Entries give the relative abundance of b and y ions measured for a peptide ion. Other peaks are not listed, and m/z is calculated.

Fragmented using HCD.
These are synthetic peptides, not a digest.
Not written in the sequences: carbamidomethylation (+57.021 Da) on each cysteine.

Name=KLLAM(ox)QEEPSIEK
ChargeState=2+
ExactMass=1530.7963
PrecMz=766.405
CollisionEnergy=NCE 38
Product m/z | Rel. Int. | assignment
:-: | :-: | :-:
147.113 | 300 | y1+
242.186 | 100 | b2+
276.155 | 310 | y2+
355.270 | 150 | b3+
389.239 | 130 | y3+
415.726 | 20 | b7++
426.307 | 130 | b4+
476.271 | 100 | y4+
480.247 | 20 | b8++
553.755 | 30 | y9++
573.324 | 999 | y5+
589.274 | 50 | y10++
701.401 | 30 | b6+
702.367 | 110 | y6+
830.444 | 70 | b7+
831.409 | 130 | y7+
959.468 | 290 | y8+
1106.503 | 40 | y9+
1143.571 | 80 | b10+
1177.541 | 60 | y10+
1256.656 | 20 | b11+
1290.625 | 50 | y11+
1403.709 | 20 | y12+

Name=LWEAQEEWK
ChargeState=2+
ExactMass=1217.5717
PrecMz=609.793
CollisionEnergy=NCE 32
Product m/z | Rel. Int. | assignment
:-: | :-: | :-:
147.113 | 659 | y1+
300.171 | 539 | b2+
333.192 | 260 | y2+
429.213 | 70 | b3+
462.235 | 90 | y3+
553.251 | 40 | y8++
591.277 | 110 | y4+
719.336 | 120 | y5+
790.373 | 410 | y6+
919.416 | 999 | y7+
1105.495 | 180 | y8+

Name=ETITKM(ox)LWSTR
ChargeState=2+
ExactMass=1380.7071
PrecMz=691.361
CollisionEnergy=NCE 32
Product m/z | Rel. Int. | assignment
:-: | :-: | :-:
175.119 | 315 | y1+
231.098 | 701 | b2+
276.167 | 123 | y2+
344.182 | 158 | b3+
363.199 | 631 | y3+
417.225 | 35 | b7++
445.229 | 210 | b4+
469.250 | 368 | y7++
519.774 | 701 | y8++
549.278 | 701 | y4+
573.324 | 53 | b5+
576.316 | 438 | y9++
626.840 | 315 | y10++
662.362 | 859 | y5+
720.360 | 70 | b6+
809.397 | 999 | y6+
833.444 | 35 | b7+
937.492 | 579 | y7+
1038.540 | 841 | y8+
1151.624 | 175 | y9+

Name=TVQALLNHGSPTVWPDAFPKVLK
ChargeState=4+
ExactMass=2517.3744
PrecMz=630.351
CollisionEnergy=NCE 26
Product m/z | Rel. Int. | assignment
:-: | :-: | :-:
147.113 | 50 | y1+
201.123 | 559 | b2+
260.197 | 30 | y2+
292.710 | 10 | y5++
329.182 | 130 | b3+
359.265 | 20 | y3+
400.219 | 60 | b4+
401.763 | 40 | y7++
499.954 | 70 | y13+++
507.803 | 999 | y9++
511.275 | 30 | b10++
513.303 | 20 | b5+
559.801 | 90 | b11++
584.413 | 150 | y5+
600.842 | 410 | y10++
610.325 | 30 | b12++
631.672 | 30 | y17+++
650.377 | 30 | y11++
659.859 | 10 | b13++
669.367 | 50 | y18+++
700.900 | 10 | y12++
707.061 | 60 | y19+++
730.741 | 170 | y20+++
749.427 | 100 | y13++
752.899 | 10 | b14++
773.427 | 410 | y21+++
802.519 | 100 | y7+
821.454 | 90 | y15++
889.983 | 20 | y16++
917.545 | 130 | y8+
947.005 | 20 | y17++
1014.598 | 899 | y9+
1021.543 | 60 | b10+
1060.089 | 10 | y19++
1118.595 | 200 | b11+
1200.678 | 90 | y10+
1318.711 | 30 | b13+

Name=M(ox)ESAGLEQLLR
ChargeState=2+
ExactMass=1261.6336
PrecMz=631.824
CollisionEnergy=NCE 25
Product m/z | Rel. Int. | assignment
:-: | :-: | :-:
175.119 | 230 | y1+
277.085 | 999 | b2+
288.203 | 200 | y2+
364.117 | 380 | b3+
386.240 | 10 | y6++
401.287 | 140 | y3+
414.751 | 10 | y7++
435.154 | 160 | b4+
450.269 | 10 | y8++
492.176 | 70 | b5+
493.785 | 40 | y9++
529.346 | 230 | y4+
605.260 | 100 | b6+
658.388 | 480 | y5+
734.303 | 40 | b7+
771.472 | 150 | y6+
828.494 | 749 | y7+
862.361 | 30 | b8+
899.531 | 470 | y8+
975.445 | 30 | b9+
986.563 | 789 | y9+
1088.529 | 30 | b10+
1115.605 | 80 | y10+

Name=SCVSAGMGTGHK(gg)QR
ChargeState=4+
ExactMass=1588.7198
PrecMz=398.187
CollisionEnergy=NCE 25
Product m/z | Rel. Int. | assignment
:-: | :-: | :-:
175.119 | 20 | y1+
248.070 | 80 | b2+
299.827 | 20 | y7+++
303.178 | 30 | y2+
341.691 | 80 | y4++
343.507 | 30 | y8+++
347.138 | 60 | b3+
370.202 | 120 | y5++
420.725 | 100 | y6++
434.170 | 70 | b4+
448.226 | 20 | y12+++
449.236 | 999 | y7++
505.208 | 20 | b5+
514.756 | 210 | y8++
543.267 | 190 | y9++
545.315 | 70 | y3+
562.229 | 100 | b6+
578.786 | 30 | y10++
622.302 | 40 | y11++
682.374 | 30 | y4+
739.396 | 40 | y5+
897.465 | 20 | y7+

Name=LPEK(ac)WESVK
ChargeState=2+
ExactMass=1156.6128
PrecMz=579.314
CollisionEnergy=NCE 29
Product m/z | Rel. Int. | assignment
:-: | :-: | :-:
147.113 | 50 | y1+
211.144 | 30 | b2+
246.181 | 10 | y2+
333.213 | 30 | y3+
340.187 | 10 | b3+
462.256 | 20 | y4+
510.292 | 10 | b4+
522.772 | 999 | y8++
648.335 | 50 | y5+
818.441 | 60 | y6+
825.414 | 10 | b6+
947.483 | 110 | y7+
1044.536 | 90 | y8+

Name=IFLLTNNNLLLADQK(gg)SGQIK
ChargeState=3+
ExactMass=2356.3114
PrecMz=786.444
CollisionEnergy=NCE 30
Product m/z | Rel. Int. | assignment
:-: | :-: | :-:
147.113 | 70 | y1+
260.197 | 60 | y2+
261.160 | 999 | b2+
374.244 | 380 | b3+
388.255 | 20 | y3+
445.277 | 100 | y4+
451.756 | 20 | y7++
487.328 | 30 | b4+
509.270 | 40 | y8++
532.309 | 230 | y5+
544.788 | 60 | y9++
588.376 | 10 | b5+
601.330 | 50 | y10++
657.872 | 30 | y11++
714.414 | 20 | y12++
771.436 | 40 | y13++
774.447 | 120 | y6+
816.461 | 10 | b7+
828.457 | 70 | y14++
885.479 | 170 | y15++
902.505 | 110 | y7+
930.504 | 60 | b8+
936.003 | 260 | y16++
992.545 | 200 | y17++
1017.532 | 290 | y8+
1043.588 | 50 | b9+
1049.087 | 130 | y18++
1049.568 | 120 | b18++
1088.569 | 490 | y9+
1122.621 | 30 | y19++
1156.672 | 20 | b10+
1201.654 | 380 | y10+
1314.738 | 220 | y11+
1427.822 | 40 | y12+
1541.865 | 20 | y13+